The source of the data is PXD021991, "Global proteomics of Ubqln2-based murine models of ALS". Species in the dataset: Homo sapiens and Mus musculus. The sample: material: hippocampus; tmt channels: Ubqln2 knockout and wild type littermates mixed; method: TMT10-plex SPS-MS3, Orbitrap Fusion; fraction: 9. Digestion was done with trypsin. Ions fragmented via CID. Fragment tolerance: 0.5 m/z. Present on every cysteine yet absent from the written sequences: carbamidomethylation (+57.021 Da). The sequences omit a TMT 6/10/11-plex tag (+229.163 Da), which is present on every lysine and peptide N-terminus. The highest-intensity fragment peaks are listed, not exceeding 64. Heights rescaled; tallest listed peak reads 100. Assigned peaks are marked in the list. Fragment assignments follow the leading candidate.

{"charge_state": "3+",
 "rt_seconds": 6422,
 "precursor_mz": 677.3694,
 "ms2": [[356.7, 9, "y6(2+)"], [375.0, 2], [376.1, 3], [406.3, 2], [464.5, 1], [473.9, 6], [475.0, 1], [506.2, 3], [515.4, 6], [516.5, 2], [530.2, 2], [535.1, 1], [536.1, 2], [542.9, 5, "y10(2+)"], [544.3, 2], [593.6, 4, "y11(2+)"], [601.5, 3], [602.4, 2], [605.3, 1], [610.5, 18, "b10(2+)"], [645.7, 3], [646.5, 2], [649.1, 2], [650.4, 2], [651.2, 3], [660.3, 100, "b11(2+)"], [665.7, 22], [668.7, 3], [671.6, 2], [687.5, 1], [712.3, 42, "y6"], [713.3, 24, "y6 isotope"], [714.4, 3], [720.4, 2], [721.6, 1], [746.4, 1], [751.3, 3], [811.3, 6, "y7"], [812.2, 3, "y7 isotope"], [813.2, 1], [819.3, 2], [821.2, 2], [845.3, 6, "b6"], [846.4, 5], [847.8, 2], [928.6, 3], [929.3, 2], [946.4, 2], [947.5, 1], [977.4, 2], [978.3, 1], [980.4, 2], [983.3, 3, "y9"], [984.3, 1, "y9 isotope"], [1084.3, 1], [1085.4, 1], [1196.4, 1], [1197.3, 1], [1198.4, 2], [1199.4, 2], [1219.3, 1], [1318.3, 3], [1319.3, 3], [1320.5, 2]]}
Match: LSQMGVTTDGVPAQQLR (almost certain, 99%)
PTMs: only the fixed ones
Molecular formula: C83[13C]4H149N24[15N]O28S
Calculated monoisotopic mass: 2029.0829 Da
Precursor mass error: +1.7 ppm
Bonds covered: 5 of 16
Measured neutral mass: 2029.086 Da
Order not shown by the fragments: L1-V6, D9-G10, P12-R17